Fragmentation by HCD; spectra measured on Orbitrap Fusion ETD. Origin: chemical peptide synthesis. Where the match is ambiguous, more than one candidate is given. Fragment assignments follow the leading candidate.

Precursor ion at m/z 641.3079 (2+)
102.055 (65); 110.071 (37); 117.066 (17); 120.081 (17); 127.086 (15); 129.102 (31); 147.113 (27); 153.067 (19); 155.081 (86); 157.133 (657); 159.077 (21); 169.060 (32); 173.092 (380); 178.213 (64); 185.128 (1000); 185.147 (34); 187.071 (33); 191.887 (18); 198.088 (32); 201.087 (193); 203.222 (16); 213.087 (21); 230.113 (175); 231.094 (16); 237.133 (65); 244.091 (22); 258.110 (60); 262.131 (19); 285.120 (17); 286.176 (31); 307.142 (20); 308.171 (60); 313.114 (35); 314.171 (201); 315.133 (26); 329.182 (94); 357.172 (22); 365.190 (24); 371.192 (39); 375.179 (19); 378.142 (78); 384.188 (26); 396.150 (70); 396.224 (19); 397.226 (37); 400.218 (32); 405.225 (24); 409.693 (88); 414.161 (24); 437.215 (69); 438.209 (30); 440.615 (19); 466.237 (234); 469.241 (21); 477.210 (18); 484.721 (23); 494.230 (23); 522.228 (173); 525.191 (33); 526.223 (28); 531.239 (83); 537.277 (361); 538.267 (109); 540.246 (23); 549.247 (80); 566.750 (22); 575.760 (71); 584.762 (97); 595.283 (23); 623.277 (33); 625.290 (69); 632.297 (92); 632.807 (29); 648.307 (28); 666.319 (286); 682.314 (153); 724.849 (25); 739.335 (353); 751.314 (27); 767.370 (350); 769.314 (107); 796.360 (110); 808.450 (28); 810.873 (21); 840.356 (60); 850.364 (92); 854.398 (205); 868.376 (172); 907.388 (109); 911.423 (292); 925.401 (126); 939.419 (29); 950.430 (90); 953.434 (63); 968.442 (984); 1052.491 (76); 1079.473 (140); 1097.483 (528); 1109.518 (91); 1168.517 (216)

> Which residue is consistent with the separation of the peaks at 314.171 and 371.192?
The spacing of 57.021 matches glycine (G), whose residue mass is 57.021.

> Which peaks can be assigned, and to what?
y2 +PG 173.092
y3 +G 230.113
y4 +V 329.182
y5 +H 466.237
y6 +A 537.277
y7 +E 666.319
y8 +T 767.370
y8++ 384.188
y9 +S 854.398
y10 +G 911.423
y11 +G 968.442
y11++ 484.721
y12 +E 1097.483
y12++ 549.247
y13 +A 1168.517
y13++ 584.762
b2 +LA 185.128
b3 +E 314.171
b4 +G 371.192
b10 953.434
b11 +V 1052.491
b12 +G 1109.518
y2-H2O 155.081
y7-H2O 648.307
y8-H2O++ 375.179
y11-H2O 950.430
y12-H2O 1079.473
y12-H2O++ 540.246
y13-H2O++ 575.760
a2 157.133
a3 286.176
precursor-H2O++ 632.297
internal EG-CO 159.077
internal EG-H2O 169.060
internal EG 187.071
internal AE 201.087
internal TE-H2O 213.087
internal TE 231.094
internal HV 237.133
internal EGG 244.091
internal AEG 258.110
internal AHV 308.171
internal AEGG 315.133
internal AHVG 365.190
internal EAHV 437.215
imm(E) 102.055
imm(H) 110.071
precursor-H2O++ 13C 632.807

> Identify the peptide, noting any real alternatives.
LAEGGSTEAHVGPG [high]

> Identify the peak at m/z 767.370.
The peak at m/z 767.370 is assigned to y8, which represents the last 8 residues (TEAHVGPG), charge 1+.